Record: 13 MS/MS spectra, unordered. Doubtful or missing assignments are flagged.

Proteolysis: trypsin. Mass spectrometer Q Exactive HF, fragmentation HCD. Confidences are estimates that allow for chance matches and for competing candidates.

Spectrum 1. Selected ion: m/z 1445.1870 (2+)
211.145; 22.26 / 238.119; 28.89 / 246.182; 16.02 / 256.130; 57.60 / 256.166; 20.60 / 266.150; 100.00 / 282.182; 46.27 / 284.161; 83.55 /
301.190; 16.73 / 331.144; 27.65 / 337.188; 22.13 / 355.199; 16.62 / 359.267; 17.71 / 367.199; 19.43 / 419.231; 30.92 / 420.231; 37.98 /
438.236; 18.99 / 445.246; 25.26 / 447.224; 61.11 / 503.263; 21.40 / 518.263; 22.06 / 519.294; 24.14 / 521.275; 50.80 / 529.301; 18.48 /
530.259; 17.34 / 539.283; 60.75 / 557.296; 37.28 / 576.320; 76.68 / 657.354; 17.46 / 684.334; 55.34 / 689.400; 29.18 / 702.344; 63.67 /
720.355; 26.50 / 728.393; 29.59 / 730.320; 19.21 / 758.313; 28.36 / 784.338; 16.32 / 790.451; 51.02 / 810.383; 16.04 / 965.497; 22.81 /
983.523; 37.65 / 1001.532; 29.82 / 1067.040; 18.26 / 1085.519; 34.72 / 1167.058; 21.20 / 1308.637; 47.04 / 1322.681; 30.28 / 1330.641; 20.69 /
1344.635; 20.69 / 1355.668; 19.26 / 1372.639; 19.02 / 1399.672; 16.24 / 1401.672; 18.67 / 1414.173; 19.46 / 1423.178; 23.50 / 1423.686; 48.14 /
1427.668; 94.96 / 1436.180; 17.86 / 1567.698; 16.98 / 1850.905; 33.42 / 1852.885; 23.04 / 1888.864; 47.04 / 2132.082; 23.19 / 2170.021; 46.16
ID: TTAPSVYPLAPVC(cam)GDTTGSSVTLGC(cam)LVK with a calcium ion in place of two protons (+37.947 Da); the site is not settled
Confidence: low, 40%
Lower-ranked matches: nothing close
Fragment ions: 246.182 = y2+, 256.130 = b3-H2O+, 266.150 = int PSV-H2O, 282.182 = int PLA, 284.161 = int PSV, 331.144 = int LGC(cam), 355.199 = int APSV, 359.267 = y3+, 445.246 = int YPLA, 447.224 = int PSVY, 519.294 = y4+, 529.301 = a6+, 539.283 = b6-H2O+, 557.296 = b6+, 576.320 = y5+, 689.400 = y6+, 702.344 = b7-H2O+, 720.355 = b7+, 790.451 = y7+, 983.523 = b10-H2O+, 1001.532 = b10+, 1085.519 = y21++, 1167.058 = y22++, 1308.637 = y25++, 1322.681 = y13+, 1436.180 = prec-H2O++, 1567.698 = b15+, 1888.864 = y18+, 2170.021 = y21+

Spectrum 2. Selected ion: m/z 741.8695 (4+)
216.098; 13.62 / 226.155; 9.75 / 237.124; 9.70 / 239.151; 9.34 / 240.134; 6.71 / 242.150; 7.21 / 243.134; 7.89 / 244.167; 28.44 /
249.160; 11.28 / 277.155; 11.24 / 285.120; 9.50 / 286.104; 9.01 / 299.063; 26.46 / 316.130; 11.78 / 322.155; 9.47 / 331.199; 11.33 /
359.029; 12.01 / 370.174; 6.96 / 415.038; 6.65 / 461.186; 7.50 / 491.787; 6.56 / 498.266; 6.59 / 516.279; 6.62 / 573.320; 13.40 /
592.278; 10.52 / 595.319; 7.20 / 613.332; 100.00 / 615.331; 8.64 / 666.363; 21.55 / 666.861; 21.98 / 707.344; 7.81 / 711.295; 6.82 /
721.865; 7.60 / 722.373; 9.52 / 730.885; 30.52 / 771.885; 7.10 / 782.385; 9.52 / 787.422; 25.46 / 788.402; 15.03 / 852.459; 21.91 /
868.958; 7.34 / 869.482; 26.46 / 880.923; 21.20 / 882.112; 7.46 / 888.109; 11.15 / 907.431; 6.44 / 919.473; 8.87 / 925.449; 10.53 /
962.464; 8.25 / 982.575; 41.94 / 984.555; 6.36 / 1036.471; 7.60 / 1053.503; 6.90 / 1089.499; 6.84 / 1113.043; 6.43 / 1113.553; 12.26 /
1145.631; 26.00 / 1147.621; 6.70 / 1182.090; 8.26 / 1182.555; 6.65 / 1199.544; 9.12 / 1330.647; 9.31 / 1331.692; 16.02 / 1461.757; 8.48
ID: SSQSIVH(ox)SNGNTYLEWYLQKPGQSPK
Confidence: low, 50%
Lower-ranked matches: nothing close
Fragment ions: 216.098 = int SQ, 226.155 = y2-H2O+, 242.150 = int LQ, 243.134 = int LE, 244.167 = y2+, 249.160 = int YL-CO, 277.155 = int YL, 285.120 = b3-H2O+, 286.104 = b3-NH3+, 316.130 = int EW, 331.199 = y3+, 370.174 = int PGQS, 491.787 = y9++, 498.266 = y5-H2O+, 516.279 = y5+, 573.320 = y10++, 592.278 = int YLEW, 595.319 = y6-H2O+, 613.332 = y6+, 666.363 = y11++, 666.861 = y11++ isotope, 721.865 = y12-H2O++, 722.373 = y12-NH3++, 730.885 = y12++, 787.422 = y13++, 852.459 = y8-NH3+, 868.958 = y14++, 869.482 = y8+, 888.109 = y23+++, 919.473 = y15++, 982.575 = y9+, 1053.503 = y18-NH3++, 1145.631 = y10+, 1182.090 = y20++, 1331.692 = y11+

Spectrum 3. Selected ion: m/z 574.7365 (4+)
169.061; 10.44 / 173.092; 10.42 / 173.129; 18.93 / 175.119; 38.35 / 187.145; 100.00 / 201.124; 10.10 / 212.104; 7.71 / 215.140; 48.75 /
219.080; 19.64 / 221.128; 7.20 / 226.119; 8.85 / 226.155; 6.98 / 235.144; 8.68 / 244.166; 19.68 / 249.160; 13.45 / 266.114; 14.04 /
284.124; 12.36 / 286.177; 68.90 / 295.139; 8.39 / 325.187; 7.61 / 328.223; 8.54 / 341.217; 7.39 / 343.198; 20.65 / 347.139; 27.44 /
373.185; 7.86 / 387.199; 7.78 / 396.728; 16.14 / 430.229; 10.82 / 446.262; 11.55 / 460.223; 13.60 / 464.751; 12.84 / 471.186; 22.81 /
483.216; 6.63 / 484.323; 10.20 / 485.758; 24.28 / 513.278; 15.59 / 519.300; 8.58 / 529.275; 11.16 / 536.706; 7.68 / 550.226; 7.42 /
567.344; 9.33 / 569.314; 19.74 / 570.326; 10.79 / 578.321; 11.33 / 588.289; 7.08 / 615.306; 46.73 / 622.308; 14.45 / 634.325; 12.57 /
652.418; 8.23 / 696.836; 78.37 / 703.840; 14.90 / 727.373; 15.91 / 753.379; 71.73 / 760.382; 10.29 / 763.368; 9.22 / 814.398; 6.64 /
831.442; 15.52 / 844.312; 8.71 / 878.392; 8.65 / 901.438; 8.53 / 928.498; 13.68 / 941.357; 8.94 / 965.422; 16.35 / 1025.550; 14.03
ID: EGPGEEHFEDMASDEDM(ox)KPK isolated at M+2
Confidence: high, 90%
Lower-ranked matches: nothing close
Fragment ions: 169.061 = b2-H2O+, 226.155 = y2-H2O+, 244.166 = y2+, 266.114 = b3-H2O+, 284.124 = b3+, 373.185 = y6-H2O++, 483.216 = y8++, 519.300 = y4+, 570.326 = y5-CH4SO+, 634.325 = y5+, 763.368 = y6+, 814.398 = y7-CH4SO+, 878.392 = y7+, 965.422 = y8+

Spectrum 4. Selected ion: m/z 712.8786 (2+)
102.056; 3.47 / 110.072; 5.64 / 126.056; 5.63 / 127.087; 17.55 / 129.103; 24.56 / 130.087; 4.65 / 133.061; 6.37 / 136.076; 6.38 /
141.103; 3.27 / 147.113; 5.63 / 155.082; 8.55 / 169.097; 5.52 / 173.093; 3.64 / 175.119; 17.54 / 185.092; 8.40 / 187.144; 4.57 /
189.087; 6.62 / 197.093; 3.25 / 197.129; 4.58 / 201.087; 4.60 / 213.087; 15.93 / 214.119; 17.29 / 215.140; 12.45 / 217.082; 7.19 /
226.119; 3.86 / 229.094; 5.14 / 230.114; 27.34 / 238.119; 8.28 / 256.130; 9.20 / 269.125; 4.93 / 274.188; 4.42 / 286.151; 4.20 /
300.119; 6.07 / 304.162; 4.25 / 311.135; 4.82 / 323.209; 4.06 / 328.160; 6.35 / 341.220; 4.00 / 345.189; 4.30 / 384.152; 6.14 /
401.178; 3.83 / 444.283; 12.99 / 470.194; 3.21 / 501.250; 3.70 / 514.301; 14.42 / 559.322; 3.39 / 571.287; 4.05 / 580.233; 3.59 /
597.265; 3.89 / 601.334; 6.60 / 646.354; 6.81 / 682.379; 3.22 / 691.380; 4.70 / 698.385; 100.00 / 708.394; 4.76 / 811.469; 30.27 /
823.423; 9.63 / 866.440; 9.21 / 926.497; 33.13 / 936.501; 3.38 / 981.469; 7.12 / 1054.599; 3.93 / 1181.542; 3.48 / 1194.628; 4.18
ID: VNNK(carb)DLPSPIER
Confidence: high, 90%
Lower-ranked matches: nothing close
Fragment ions: 102.056 = imm(E), 175.119 = y1+, 185.092 = int PS, 197.093 = b2-NH3+, 214.119 = b2+, 229.094 = int NN, 286.151 = y2-H2O+, 304.162 = y2+, 311.135 = b3-NH3+, 328.160 = b3+, 401.178 = int NK(carb)D, 514.301 = y4+, 597.265 = b5-NH3+, 601.334 = y5+, 698.385 = y6+, 811.469 = y7+, 926.497 = y8+

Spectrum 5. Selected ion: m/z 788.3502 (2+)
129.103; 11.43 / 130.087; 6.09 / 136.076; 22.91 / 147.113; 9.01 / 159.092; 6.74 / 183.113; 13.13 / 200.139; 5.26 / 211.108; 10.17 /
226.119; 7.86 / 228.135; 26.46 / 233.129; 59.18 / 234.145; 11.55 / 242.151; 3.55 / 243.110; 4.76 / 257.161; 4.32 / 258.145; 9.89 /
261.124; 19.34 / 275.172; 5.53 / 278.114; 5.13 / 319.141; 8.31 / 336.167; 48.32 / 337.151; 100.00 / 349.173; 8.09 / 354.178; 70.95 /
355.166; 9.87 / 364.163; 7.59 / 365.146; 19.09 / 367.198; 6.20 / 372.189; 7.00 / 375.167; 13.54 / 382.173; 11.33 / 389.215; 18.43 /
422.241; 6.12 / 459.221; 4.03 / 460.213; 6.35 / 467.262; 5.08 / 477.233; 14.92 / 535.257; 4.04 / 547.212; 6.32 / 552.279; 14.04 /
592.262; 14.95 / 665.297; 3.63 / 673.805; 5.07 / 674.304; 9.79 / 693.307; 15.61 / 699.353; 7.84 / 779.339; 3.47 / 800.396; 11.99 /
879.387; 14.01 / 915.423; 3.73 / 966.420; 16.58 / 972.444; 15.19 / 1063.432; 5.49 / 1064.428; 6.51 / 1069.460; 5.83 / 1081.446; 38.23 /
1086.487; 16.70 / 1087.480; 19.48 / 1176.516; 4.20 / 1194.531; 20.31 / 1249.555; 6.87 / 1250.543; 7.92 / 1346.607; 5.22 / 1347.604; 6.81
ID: IN(deam)PYN(deam)GDTFYNQK
Confidence: moderate, 65%
Lower-ranked matches: INPYN(deam)GDTFYNQK isolated at M+1 (very low, 25%)
Fragment ions, assuming the first: 129.103 = y1-H2O+, 130.087 = y1-NH3+, 136.076 = imm(Y), 147.113 = y1+, 211.108 = b2-H2O+, 257.161 = y2-H2O+, 258.145 = y2-NH3+, 275.172 = y2+, 372.189 = y3-NH3+, 389.215 = y3+, 535.257 = y4-NH3+, 552.279 = y4+, 665.297 = y11-H2O++, 674.304 = y11++, 699.353 = y5+, 800.396 = y6+, 915.423 = y7+, 972.444 = y8+, 1069.460 = y9-H2O+, 1087.480 = y9+, 1250.543 = y10+

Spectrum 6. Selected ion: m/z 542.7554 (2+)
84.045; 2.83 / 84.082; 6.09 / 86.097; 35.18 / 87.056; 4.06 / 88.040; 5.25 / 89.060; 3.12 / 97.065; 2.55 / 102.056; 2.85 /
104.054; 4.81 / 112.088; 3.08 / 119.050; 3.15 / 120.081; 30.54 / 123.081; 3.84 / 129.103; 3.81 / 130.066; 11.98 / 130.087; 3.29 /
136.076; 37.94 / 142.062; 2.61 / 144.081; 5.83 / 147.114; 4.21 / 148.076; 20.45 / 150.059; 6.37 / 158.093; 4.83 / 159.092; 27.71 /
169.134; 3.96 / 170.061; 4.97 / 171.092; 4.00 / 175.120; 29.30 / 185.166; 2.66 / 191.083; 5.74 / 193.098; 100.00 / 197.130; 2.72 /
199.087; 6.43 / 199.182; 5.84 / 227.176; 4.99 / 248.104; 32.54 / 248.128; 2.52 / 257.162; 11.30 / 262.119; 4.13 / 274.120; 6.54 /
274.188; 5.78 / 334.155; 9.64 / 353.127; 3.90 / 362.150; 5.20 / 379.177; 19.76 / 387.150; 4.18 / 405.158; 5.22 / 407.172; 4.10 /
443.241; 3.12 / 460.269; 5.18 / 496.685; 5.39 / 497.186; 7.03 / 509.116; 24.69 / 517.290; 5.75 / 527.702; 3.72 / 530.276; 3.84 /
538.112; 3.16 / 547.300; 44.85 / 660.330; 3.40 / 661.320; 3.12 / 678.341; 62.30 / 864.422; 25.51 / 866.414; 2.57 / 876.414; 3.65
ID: GYWMSWVR
Confidence: very high, 99%
Lower-ranked matches: nothing close
Fragment ions: 104.054 = imm(M), 112.088 = imm(R-NH3), 136.076 = imm(Y), 158.093 = y1-NH3+, 159.092 = imm(W), 175.120 = y1+, 193.098 = a2+, 257.162 = y2-NH3+, 274.120 = int SW, 274.188 = y2+, 379.177 = a3+, 387.150 = int WMS-H2O, 405.158 = int WMS, 407.172 = b3+, 443.241 = y3-NH3+, 460.269 = y3+, 530.276 = y4-NH3+, 547.300 = y4+, 660.330 = y5-H2O+, 661.320 = y5-NH3+, 678.341 = y5+, 864.422 = y6+

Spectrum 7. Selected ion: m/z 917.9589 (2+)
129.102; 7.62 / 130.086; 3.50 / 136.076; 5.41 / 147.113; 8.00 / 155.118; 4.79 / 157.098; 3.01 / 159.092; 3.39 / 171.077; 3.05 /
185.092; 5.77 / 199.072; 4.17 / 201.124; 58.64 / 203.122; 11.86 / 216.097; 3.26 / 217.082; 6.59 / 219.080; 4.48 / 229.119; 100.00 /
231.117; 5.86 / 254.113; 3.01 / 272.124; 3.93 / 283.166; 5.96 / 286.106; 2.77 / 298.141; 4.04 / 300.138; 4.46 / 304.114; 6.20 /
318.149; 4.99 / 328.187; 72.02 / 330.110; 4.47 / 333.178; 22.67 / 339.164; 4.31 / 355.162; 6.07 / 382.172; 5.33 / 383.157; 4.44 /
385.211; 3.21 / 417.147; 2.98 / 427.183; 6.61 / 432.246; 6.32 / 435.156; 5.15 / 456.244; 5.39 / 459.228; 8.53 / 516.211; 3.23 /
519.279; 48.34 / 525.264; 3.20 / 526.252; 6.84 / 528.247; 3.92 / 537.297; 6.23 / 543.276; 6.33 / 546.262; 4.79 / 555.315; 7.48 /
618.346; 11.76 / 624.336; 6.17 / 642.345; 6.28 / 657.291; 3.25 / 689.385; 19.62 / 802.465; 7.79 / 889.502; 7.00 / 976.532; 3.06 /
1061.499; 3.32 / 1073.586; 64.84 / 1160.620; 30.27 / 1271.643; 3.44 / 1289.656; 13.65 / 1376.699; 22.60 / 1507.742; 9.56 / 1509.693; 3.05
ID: DIVMSQ(deam)SPSSLAVSVGEK
Confidence: very high, 99%
Lower-ranked matches: nothing close
Fragment ions: 129.102 = y1-H2O+, 130.086 = y1-NH3+, 147.113 = y1+, 157.098 = int VG, 185.092 = int SP, 199.072 = int SQ(deam)-H2O, 201.124 = a2+, 203.122 = int VM-CO, 217.082 = int SQ(deam), 219.080 = int MS, 229.119 = b2+, 231.117 = int VM, 254.113 = int SPS-H2O, 272.124 = int SPS, 286.106 = int SQ(deam)S-H2O, 300.138 = int VMS-H2O, 304.114 = int SQ(deam)S, 318.149 = int VMS, 328.187 = b3+, 333.178 = y3+, 385.211 = int PSSL, 432.246 = y4+, 435.156 = int MSQ(deam)S, 456.244 = int PSSLA, 459.228 = b4+, 519.279 = y5+, 528.247 = b5-H2O+, 537.297 = y11++, 546.262 = b5+, 555.315 = int PSSLAV, 618.346 = y6+, 657.291 = b6-H2O+, 689.385 = y7+, 802.465 = y8+, 889.502 = y9+, 976.532 = y10+, 1073.586 = y11+, 1160.620 = y12+, 1271.643 = y13-H2O+, 1289.656 = y13+, 1376.699 = y14+, 1507.742 = y15+

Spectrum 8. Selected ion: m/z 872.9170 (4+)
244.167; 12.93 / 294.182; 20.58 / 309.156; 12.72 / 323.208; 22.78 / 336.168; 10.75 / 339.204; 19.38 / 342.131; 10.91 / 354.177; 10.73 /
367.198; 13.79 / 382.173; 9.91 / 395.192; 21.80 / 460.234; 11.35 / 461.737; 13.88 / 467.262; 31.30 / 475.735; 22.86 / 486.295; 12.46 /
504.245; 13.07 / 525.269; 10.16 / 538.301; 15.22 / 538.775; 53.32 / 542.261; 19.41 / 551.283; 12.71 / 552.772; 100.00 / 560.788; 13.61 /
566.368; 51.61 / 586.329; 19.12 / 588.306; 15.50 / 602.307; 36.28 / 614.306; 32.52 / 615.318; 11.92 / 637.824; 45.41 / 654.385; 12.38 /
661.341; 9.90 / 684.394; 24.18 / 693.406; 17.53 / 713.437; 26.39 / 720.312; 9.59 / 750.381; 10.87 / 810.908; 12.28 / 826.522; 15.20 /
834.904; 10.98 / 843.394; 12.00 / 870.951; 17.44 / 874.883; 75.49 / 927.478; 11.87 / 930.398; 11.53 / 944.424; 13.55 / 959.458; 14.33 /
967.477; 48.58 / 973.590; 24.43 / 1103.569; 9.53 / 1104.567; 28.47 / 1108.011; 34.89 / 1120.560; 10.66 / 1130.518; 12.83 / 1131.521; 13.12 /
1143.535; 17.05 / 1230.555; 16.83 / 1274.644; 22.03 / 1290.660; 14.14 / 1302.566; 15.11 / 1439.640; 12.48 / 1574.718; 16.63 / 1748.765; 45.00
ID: PGPGPAHPGGAAHVAPQLQPPDHGDWTYEEQFK
Confidence: high, 90%
Lower-ranked matches: nothing close
Fragment ions: 294.182 = y2+, 309.156 = b4+, 339.204 = int PQL, 354.177 = int PGGAA, 460.234 = int PGPAH, 467.262 = int PQLQ, 551.283 = y4+, 552.772 = b13++, 602.307 = b14++, 614.306 = b7+, 637.824 = b15++, 720.312 = y11++, 750.381 = b17++, 843.394 = y6+, 870.951 = b19++, 874.883 = y14++, 930.398 = y15-NH3++, 967.477 = b12+, 1108.011 = y18++, 1130.518 = y8+, 1131.521 = y8+ isotope, 1143.535 = y19++, 1274.644 = b15+, 1302.566 = y10+, 1748.765 = y14+

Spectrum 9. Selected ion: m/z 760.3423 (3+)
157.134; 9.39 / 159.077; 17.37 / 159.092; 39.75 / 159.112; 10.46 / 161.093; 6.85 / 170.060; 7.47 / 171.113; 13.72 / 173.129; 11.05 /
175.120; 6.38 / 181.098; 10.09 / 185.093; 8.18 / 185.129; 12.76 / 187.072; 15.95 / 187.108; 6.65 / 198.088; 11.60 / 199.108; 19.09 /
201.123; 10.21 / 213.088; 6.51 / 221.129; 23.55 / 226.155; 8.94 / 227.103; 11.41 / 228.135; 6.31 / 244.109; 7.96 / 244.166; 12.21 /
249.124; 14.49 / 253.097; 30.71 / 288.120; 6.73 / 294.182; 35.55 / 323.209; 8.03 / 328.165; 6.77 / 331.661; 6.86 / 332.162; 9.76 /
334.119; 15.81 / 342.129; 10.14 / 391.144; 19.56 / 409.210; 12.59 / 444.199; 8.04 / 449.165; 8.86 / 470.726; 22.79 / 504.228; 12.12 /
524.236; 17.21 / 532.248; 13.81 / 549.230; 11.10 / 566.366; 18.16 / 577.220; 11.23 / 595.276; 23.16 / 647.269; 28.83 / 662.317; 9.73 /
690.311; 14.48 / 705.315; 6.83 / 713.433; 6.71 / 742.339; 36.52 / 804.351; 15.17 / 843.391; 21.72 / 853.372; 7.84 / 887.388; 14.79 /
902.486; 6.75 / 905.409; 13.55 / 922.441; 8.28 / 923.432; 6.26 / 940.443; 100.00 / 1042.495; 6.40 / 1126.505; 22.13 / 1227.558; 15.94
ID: WM(ox)GWINTETGEPTYADDFK isolated at M+2
Confidence: high, 85%
Lower-ranked matches: nothing close
Fragment ions: 159.092 = imm(W), 288.120 = int ETG, 294.182 = y2+, 334.119 = b2+, 391.144 = b3+, 409.210 = y3+, 449.165 = int ADDF, 504.228 = int M(ox)GWI, 524.236 = y4+, 549.230 = a4+, 577.220 = b4+, 595.276 = y5+, 662.317 = a5+, 690.311 = b5+, 804.351 = b6+, 887.388 = b7-H2O+, 905.409 = b7+

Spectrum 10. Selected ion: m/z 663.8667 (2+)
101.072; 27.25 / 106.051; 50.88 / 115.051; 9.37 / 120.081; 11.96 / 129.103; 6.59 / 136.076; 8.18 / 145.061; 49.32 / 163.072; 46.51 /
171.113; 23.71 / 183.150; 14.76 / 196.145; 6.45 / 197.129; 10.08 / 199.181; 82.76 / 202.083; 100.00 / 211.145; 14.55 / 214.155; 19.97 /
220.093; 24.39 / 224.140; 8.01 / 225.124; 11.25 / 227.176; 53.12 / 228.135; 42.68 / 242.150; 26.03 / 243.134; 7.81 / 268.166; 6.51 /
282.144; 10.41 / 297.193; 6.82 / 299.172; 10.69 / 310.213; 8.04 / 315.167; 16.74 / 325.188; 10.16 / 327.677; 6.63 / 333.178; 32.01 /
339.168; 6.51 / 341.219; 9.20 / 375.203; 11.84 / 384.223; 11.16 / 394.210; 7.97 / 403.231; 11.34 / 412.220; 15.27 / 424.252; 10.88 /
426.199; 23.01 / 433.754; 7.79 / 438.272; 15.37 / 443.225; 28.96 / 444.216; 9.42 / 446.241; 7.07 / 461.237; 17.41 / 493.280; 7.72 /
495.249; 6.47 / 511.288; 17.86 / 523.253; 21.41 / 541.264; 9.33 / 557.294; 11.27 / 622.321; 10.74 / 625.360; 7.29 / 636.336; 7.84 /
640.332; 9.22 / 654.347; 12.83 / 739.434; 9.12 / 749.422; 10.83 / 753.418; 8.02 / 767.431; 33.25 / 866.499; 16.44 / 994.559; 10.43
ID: LLESGGPLVQLGGS
Confidence: very high, 99%
Lower-ranked matches: nothing close
Fragment ions: 101.072 = imm(Q), 106.051 = y1+, 115.051 = int GG, 145.061 = y2-H2O+, 163.072 = y2+, 171.113 = int LG, 183.150 = int PL-CO, 199.181 = a2+, 202.083 = y3-H2O+, 211.145 = int PL, 214.155 = int QL-CO, 220.093 = y3+, 225.124 = int LE-H2O, 227.176 = b2+, 228.135 = int VQ, 242.150 = int QL, 243.134 = int LE, 268.166 = int GPL, 299.172 = int QLG, 310.213 = int PLV, 315.167 = y4-H2O+, 325.188 = int GGPL, 333.178 = y4+, 341.219 = int LVQ, 438.272 = int PLVQ, 443.225 = y5-H2O+, 461.237 = y5+, 557.294 = b6+, 636.336 = b7-H2O+, 654.347 = b7+, 739.434 = a8+, 749.422 = b8-H2O+, 753.418 = y8-NH3+, 767.431 = b8+, 866.499 = b9+, 994.559 = b10+

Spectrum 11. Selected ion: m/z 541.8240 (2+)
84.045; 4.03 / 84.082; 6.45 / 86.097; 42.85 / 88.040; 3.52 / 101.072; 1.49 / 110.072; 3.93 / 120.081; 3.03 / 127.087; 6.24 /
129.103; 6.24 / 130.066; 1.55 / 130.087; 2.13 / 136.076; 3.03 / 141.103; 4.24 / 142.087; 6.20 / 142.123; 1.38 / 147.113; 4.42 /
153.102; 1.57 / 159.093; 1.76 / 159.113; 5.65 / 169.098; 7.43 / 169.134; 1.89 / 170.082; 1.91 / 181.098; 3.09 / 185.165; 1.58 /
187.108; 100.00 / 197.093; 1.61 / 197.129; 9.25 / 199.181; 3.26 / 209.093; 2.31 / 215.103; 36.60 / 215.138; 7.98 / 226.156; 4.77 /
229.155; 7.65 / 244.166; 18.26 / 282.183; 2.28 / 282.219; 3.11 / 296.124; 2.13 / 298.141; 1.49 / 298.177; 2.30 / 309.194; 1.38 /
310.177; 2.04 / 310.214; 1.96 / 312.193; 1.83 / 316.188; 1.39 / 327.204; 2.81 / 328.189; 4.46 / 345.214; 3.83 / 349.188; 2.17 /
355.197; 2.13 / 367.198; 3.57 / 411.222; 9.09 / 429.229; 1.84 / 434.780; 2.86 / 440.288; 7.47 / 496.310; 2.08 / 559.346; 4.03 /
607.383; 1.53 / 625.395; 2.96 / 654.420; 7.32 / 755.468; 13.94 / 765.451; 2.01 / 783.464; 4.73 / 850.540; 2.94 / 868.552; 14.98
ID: unidentified

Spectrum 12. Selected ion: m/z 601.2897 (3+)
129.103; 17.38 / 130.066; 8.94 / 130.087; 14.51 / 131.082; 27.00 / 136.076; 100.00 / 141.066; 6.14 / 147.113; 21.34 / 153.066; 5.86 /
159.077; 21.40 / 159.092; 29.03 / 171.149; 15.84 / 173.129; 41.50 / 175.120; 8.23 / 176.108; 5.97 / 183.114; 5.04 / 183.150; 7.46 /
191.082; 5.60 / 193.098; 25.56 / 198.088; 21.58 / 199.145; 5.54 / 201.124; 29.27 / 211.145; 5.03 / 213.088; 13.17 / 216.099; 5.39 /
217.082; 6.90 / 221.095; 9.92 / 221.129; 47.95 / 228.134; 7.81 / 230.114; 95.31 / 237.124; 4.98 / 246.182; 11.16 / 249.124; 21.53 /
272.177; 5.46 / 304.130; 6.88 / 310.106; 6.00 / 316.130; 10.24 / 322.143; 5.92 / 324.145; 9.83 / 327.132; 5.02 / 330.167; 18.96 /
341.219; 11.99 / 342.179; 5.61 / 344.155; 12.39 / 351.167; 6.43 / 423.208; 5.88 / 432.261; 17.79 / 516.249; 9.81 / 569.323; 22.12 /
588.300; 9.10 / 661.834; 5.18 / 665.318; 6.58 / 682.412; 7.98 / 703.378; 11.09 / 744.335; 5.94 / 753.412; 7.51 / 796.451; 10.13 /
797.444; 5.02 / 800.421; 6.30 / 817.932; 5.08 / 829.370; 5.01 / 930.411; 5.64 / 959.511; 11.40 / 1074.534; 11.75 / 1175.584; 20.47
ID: ASGYTFPSYWIN(-nh3)WVK
Confidence: moderate, 70%
Lower-ranked matches: nothing close
Fragment ions: 129.103 = y1-H2O+, 130.087 = y1-NH3+, 131.082 = a2+, 136.076 = imm(Y), 141.066 = b2-H2O+, 147.113 = y1+, 159.077 = b2+, 159.092 = imm(W), 198.088 = b3-H2O+, 216.099 = b3+, 246.182 = y2+, 304.130 = int GYT-H2O, 322.143 = int GYT, 432.261 = y3+, 588.300 = y9++, 661.834 = y10++, 744.335 = int PSYWIN(-nh3), 1175.584 = y9+

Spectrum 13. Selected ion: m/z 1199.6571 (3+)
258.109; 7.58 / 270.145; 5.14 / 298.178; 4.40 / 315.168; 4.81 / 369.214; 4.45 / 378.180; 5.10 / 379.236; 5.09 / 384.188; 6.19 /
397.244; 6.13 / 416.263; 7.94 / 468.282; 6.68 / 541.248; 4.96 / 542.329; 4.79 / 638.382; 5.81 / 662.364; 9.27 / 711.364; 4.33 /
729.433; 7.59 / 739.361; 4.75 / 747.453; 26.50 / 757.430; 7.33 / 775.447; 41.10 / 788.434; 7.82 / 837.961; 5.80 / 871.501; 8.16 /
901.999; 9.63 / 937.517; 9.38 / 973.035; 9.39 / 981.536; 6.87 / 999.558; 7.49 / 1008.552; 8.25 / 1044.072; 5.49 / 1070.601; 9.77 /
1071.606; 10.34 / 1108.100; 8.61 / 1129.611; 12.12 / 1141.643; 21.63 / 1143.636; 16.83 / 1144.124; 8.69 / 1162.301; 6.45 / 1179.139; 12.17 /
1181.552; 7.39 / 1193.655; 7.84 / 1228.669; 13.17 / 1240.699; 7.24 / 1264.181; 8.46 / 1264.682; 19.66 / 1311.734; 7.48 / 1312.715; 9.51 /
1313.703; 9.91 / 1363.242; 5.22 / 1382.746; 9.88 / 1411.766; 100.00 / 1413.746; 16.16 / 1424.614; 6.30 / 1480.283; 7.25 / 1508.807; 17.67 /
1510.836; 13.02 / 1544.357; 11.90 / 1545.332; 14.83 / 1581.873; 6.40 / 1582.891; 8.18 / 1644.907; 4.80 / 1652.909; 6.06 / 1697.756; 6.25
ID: no confident match